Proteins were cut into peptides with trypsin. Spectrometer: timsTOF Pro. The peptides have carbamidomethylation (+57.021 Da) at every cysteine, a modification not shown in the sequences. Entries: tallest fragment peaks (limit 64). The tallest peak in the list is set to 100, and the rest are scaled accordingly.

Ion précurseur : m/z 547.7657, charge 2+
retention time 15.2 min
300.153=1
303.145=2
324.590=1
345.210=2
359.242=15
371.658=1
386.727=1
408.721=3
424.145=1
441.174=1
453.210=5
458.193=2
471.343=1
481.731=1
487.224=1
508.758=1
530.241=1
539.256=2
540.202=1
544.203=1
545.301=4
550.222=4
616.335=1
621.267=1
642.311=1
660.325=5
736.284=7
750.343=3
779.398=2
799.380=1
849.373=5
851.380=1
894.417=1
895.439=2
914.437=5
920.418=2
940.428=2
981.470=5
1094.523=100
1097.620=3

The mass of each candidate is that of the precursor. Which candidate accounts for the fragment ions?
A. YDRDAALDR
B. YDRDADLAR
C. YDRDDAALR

B

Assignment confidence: confident, 99%
Fragment matches:
ion	m/z
internal ADL	300.153
y3	359.242
y7^2	408.721
parent-17^2	539.256
y5	545.301
b4	550.222
b5	621.267
y6-18	642.311
y6	660.325
b6	736.284
b7	849.373
y8-17	914.437
b8	920.418
parent	1094.523